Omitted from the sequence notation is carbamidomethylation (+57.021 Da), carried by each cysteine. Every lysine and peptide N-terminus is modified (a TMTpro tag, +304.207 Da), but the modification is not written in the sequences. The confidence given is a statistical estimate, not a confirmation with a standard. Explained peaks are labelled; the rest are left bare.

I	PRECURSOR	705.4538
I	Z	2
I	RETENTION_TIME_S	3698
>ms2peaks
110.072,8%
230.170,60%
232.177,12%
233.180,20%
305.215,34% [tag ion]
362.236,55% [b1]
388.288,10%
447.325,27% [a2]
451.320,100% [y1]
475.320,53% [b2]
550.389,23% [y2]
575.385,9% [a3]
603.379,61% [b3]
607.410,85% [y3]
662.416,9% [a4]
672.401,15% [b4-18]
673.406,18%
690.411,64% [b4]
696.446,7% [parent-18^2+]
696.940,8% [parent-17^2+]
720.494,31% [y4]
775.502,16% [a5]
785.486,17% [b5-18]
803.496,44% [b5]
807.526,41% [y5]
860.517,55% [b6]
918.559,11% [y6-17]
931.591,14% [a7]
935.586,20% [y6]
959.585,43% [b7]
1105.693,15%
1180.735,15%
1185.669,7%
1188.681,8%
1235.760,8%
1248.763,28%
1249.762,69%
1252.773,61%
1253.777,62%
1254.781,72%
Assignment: GIQSLGVK (confident)
PTMs: only the fixed ones | Elemental formula: C51[13C]14H114N12[15N]4O17 | Theoretical neutral mass: 1408.8899 Da | Error: +2.2 ppm | Explained intensity: 64% | Bond coverage: 7 of 7 | Taxon: Homo sapiens

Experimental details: Sample details: organism: Homo sapiens; influenza A virus; strain: A549; material: cells; fraction: F13. enzyme=trypsin. Fragmentation by HCD.